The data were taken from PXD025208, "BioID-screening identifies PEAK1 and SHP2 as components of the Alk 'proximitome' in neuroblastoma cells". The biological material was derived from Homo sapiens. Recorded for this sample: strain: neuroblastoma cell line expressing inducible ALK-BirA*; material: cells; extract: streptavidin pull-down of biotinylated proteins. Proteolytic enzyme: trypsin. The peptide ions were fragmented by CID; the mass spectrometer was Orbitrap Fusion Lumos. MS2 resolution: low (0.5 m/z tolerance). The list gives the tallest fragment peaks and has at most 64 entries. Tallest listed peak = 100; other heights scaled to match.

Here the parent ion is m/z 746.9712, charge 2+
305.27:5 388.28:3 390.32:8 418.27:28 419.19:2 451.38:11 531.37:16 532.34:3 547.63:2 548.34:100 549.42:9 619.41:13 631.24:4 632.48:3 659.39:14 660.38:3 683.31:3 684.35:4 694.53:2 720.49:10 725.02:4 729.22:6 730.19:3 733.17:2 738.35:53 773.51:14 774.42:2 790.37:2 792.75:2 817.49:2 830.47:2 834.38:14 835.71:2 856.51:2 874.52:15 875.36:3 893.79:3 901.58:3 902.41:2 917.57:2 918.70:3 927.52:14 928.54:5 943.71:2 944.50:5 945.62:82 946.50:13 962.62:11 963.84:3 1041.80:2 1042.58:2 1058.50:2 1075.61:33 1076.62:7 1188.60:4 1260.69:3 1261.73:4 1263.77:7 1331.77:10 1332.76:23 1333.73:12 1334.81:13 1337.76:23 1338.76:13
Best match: [TMTpro]-ILQNTAPK[TMTpro] (0.99)
Mods: a TMTpro tag on the N-terminus and a TMTpro tag on K8 | Chemical formula: C55[13C]14H119N13[15N]4O18 | Share of listed intensity explained: 72% | Bond coverage: 7 of 7 | Species: Homo sapiens | Order not fixed by the main ion series: none
Annotation: 390.32: a1 | 418.27: b1 | 419.19: b1+i | 451.38: y1 | 531.37: b2 | 532.34: b2+i | 548.34: y2 | 549.42: y2+i | 619.41: y3 | 659.39: b3 | 660.38: b3+i | 720.49: y4 | 738.35: prec-H2O²⁺ | 773.51: b4 | 774.42: b4+i | 817.49: y5-NH3 | 834.38: y5 | 856.51: b5-H2O | 874.52: b5 | 875.36: b5+i | 927.52: b6-H2O | 944.50: y6-H2O | 945.62: b6 | 946.50: b6+i | 962.62: y6 | 1042.58: b7 | 1075.61: y7 | 1076.62: y7+i